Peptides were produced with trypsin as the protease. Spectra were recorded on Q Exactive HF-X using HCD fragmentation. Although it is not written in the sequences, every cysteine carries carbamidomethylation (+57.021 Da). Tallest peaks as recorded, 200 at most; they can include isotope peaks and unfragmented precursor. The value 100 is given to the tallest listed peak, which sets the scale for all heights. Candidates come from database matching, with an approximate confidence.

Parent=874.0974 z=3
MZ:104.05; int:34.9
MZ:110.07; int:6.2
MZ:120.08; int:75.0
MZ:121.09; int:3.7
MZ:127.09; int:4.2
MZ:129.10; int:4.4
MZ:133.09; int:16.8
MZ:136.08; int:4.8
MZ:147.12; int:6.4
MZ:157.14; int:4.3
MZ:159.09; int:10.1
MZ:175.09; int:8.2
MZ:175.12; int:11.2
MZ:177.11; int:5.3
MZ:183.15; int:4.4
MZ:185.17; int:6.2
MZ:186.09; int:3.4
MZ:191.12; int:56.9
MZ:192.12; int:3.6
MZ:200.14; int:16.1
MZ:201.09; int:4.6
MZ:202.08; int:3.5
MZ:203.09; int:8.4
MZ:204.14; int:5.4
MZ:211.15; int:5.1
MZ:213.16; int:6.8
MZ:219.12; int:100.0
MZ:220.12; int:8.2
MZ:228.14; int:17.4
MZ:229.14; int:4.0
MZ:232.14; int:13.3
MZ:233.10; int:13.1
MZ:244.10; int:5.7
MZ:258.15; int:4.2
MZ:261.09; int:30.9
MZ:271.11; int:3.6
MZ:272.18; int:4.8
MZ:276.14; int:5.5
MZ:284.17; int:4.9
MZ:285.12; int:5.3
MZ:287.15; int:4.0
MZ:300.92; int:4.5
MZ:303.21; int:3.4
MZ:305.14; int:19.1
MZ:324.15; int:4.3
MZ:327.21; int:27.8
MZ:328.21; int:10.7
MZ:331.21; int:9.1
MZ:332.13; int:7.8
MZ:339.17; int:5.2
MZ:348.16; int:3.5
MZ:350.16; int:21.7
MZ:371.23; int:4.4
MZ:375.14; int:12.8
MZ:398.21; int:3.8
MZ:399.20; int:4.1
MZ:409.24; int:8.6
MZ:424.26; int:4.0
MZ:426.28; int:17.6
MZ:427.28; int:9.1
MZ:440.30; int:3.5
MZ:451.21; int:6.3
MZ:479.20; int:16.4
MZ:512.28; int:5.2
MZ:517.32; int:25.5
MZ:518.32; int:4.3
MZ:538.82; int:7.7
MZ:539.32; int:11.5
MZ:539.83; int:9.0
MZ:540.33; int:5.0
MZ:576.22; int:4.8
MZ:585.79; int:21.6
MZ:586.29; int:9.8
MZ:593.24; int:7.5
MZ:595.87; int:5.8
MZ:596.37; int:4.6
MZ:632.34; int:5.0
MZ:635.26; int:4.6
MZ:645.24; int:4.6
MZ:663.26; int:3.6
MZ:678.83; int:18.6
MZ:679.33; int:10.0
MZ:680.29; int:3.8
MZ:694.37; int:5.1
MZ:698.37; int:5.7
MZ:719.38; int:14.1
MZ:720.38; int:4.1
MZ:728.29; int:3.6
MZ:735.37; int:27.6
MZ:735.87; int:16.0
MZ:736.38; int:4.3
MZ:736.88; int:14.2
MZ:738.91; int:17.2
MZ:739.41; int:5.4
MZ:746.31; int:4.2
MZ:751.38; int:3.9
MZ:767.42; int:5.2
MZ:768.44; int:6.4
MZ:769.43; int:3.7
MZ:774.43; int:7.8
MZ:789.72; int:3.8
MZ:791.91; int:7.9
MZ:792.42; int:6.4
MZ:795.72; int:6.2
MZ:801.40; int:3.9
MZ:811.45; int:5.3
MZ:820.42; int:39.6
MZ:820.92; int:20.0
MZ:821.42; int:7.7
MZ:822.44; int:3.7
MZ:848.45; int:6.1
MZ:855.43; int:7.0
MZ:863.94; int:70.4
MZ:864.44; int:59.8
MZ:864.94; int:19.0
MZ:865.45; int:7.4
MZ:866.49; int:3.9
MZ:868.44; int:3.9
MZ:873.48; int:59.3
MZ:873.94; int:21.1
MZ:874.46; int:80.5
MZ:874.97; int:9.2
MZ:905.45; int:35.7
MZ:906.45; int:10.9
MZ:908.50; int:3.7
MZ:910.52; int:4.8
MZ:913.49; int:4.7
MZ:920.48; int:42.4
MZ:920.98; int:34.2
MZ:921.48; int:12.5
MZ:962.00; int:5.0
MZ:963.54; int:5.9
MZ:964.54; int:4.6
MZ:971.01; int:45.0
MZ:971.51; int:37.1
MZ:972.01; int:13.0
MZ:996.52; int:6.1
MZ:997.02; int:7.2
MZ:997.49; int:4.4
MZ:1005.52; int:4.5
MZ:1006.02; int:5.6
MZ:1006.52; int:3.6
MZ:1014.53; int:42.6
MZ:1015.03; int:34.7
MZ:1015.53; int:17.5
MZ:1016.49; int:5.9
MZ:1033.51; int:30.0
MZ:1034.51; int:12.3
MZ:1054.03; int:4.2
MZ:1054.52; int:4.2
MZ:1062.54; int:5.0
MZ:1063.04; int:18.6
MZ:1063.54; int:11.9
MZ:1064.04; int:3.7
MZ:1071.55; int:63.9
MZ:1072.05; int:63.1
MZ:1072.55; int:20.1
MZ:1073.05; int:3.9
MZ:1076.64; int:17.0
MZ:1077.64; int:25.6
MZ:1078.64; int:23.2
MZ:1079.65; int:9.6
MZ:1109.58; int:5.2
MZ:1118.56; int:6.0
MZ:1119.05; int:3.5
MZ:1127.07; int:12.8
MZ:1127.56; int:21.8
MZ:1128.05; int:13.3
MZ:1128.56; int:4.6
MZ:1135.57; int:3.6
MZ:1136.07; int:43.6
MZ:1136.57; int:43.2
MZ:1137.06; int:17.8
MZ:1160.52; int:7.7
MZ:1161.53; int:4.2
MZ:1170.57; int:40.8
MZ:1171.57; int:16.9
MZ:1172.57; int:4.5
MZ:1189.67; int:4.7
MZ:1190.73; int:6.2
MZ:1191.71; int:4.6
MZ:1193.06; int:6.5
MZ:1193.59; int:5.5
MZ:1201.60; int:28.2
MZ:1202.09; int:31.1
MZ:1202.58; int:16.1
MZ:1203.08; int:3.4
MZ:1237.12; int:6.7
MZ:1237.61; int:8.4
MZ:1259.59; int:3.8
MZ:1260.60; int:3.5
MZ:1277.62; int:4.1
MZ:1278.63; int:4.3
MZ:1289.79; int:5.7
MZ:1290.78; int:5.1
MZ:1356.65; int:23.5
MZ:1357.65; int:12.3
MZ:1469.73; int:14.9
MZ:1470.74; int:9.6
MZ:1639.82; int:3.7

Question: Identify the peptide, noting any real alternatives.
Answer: FAMENSTLSGILWHQGESDSVVGR (very strong, 99%)

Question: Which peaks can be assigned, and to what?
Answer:
m/z 219.12: b2
m/z 120.08: F immonium
m/z 863.94: y16²⁺
m/z 1071.55: y20²⁺
m/z 1072.05: y20²⁺+i
m/z 864.44: y16²⁺+i
m/z 191.12: a2
m/z 971.01: y18²⁺
m/z 1136.07: y21²⁺
m/z 1136.57: y21²⁺+i
m/z 1014.53: y19²⁺
m/z 920.48: y17²⁺
m/z 1170.57: y11
m/z 820.42: y15²⁺
m/z 971.51: y18²⁺+i
m/z 905.45: y9
m/z 104.05: M immonium
m/z 1015.03: y19²⁺+i
m/z 920.98: y17²⁺+i
m/z 1202.09: y22²⁺+i
m/z 261.09: int ME
m/z 1033.51: y10
m/z 1201.60: y22²⁺
m/z 735.37: y13²⁺
m/z 517.32: y5
m/z 1356.65: y12
m/z 1127.56: y21-NH3²⁺
m/z 350.16: b3
m/z 585.79: y11²⁺
m/z 1072.55: y20²⁺+2i
m/z 820.92: y15²⁺+i
m/z 864.94: y16²⁺+2i
m/z 678.83: y12²⁺
m/z 1063.04: y20-NH3²⁺
m/z 1015.53: y19²⁺+2i
m/z 1171.57: y11+i
m/z 479.20: b4
m/z 735.87: y13²⁺+i
m/z 1469.73: y13
m/z 719.38: y7
m/z 232.14: y2
m/z 233.10: int ME-CO
m/z 972.01: y18²⁺+2i
m/z 1127.07: y21-H2O²⁺
m/z 375.14: int MEN
m/z 921.48: y17²⁺+2i
m/z 1357.65: y12+i
m/z 1034.51: y10+i
m/z 1063.54: y20-NH3²⁺+i
m/z 175.12: y1
m/z 906.45: y9+i
m/z 159.09: W immonium
m/z 679.33: y12²⁺+i
m/z 586.29: y11²⁺+i
m/z 1470.74: y13+i
m/z 331.21: y3
m/z 203.09: int AM
m/z 1237.61: y23²⁺+i
m/z 175.09: int AM-CO
m/z 220.12: b2+i
m/z 791.91: y14²⁺
m/z 332.13: int AME
m/z 821.42: y15²⁺+2i
m/z 593.24: b5
m/z 865.45: y16²⁺+3i
m/z 855.43: y16-NH3²⁺
m/z 1237.12: y23²⁺
m/z 451.21: a4
m/z 110.07: H immonium
m/z 244.10: int EN
m/z 1006.02: y19-H2O²⁺+i
m/z 632.34: y6
m/z 962.00: y18-H2O²⁺
m/z 1062.54: y20-H2O²⁺
m/z 576.22: b5-NH3
m/z 1005.52: y19-H2O²⁺
m/z 1172.57: y11+2i
m/z 371.23: int LSGI
m/z 518.32: y5+i
m/z 736.38: y13²⁺+2i
m/z 324.15: int WH
m/z 258.15: int LSG
m/z 720.38: y7+i
m/z 1073.05: y20²⁺+3i
m/z 680.29: b6
m/z 121.09: F immonium+i
m/z 1064.04: y20-NH3²⁺+2i
m/z 663.26: b6-NH3
m/z 1006.52: y19-H2O²⁺+2i
m/z 192.12: a2+i
m/z 202.08: int NS
m/z 186.09: int QG

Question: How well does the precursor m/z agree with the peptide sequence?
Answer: Error in ppm: +12.1 (calculated m/z 874.0869).

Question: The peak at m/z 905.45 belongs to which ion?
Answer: m/z 905.45: y9, the last 9 residues (GESDSVVGR), charge 1+.